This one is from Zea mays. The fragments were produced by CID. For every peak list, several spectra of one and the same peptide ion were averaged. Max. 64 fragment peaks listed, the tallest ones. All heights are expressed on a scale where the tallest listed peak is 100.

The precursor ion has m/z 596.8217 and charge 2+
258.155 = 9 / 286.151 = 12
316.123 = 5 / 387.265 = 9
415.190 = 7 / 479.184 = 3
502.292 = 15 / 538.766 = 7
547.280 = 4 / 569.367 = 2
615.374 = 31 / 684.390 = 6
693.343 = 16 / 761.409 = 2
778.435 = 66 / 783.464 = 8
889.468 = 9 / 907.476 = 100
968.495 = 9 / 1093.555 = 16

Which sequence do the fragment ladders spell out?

Precursor m/z 596.8217, charge 2+, neutral mass 1191.629 Da.

The y ladder begins at 19.018 (water plus a proton) and is read from the C-terminus:
y? 387.265: +368.247 = an unresolved gap
y? 502.292: +115.027 = D
y? 615.374: +113.082 = L/I
y? 778.435: +163.061 = Y
y? 907.476: +129.041 = E
y? 1093.555: +186.079 = W
Gap from the last y ion to MH+: 99.08 = V

b ladder, read from the N-terminal end, beginning with a proton (1.007):
b2 286.151: +285.144 = a gap, perhaps E + R, or V + W
b3 415.190: +129.039 = E

Result: VWEYLD[368.247 Da], incomplete where a mass is shown. Read L as L or I.

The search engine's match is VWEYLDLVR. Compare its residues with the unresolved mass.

Gap 368.247 -> LVR (368.254)
Its calculated mass is 1191.629 Da, and the precursor gives 1191.629.

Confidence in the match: confident, 99%
Fragment assignments:
258.155,a2
286.151,b2
316.123,internal WE
387.265,y3
415.190,b3
479.184,internal WEY
502.292,y4
538.766,y8-17^2+
547.280,y8^2+
615.374,y5
761.409,y6-17
778.435,y6
889.468,y7-18
907.476,y7
1093.555,y8